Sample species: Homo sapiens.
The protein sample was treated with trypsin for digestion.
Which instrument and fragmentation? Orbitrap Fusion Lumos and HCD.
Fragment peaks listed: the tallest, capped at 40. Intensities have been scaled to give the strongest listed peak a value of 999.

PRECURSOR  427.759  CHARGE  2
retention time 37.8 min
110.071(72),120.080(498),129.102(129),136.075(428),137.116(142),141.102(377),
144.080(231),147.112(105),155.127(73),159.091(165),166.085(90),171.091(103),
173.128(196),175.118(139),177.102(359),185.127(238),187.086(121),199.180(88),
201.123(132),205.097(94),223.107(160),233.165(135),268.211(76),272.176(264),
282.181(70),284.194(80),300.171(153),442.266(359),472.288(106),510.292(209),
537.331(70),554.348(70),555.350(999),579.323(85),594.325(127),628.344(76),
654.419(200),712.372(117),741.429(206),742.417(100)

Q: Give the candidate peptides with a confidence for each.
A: LWISVAR[Label:13C(6)15N(4)]
Chance of being right: 0.98
Also possible: none

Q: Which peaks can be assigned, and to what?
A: y5 = 555.35; y4 = 442.27; a2 = 272.18; y1 = 185.13; y6 = 741.43; imm W = 159.09; b2 = 300.17

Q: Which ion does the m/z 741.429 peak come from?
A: Peak m/z 741.429 -> y6: the last 6 residues (WISVAR), charge 1+.

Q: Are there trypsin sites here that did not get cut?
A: No, none.